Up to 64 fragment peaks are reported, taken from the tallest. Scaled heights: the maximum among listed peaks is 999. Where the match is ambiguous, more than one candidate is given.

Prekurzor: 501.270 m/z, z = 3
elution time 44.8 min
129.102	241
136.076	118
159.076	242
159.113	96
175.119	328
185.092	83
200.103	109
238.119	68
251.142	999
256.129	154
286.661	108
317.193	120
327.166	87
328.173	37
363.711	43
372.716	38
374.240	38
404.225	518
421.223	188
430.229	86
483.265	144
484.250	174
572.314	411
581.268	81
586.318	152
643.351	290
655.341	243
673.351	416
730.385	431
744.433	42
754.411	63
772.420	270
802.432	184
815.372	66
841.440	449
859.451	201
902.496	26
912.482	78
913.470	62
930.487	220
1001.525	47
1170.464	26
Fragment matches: 159.076 -> internal-SA, 175.119 -> y(1)+, 185.092 -> internal-PS, 238.119 -> internal-APS-H2O, 251.142 -> y(5)++, 256.129 -> internal-APS, 286.661 -> y(6)++, 317.193 -> y(3)+, 327.166 -> internal-SAAP, 328.173 -> b(6)-H2O++, 404.225 -> y(4)+, 421.223 -> b(8)-H2O++, 430.229 -> b(8)++, 483.265 -> y(5)-H2O+, 484.250 -> y(5)-NH3+, 572.314 -> y(6)+, 586.318 -> b(5)+, 643.351 -> y(7)+, 655.341 -> b(6)-H2O+, 673.351 -> b(6)+, 730.385 -> y(8)+, 754.411 -> b(7)-H2O+, 772.420 -> b(7)+, 841.440 -> b(8)-H2O+, 859.451 -> b(8)+, 902.496 -> a(9)+, 912.482 -> b(9)-H2O+, 913.470 -> b(9)-NH3+, 930.487 -> b(9)+, 1001.525 -> b(10)+
Proposed peptides: {"KLNTESVSAAPSAAR": 0.99}
Calculated monoisotopic mass: 1500.7896 Da; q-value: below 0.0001; Source protein: CST complex subunit STN1 (STN1, Q9H668); Residues: 91-105; Organism: Homo sapiens; Stretches of unproven order: K1-E5

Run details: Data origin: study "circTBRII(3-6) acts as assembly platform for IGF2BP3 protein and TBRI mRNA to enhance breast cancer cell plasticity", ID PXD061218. Species: Homo sapiens. Sample conditions: strain: MDA-MB-231; material: cell lysate; extract: RNA pull-down with biotinylated antisense probe, on-bead tryptic digest. The digesting enzyme was trypsin. Spectra from Orbitrap Exploris 480, fragmentation method HCD.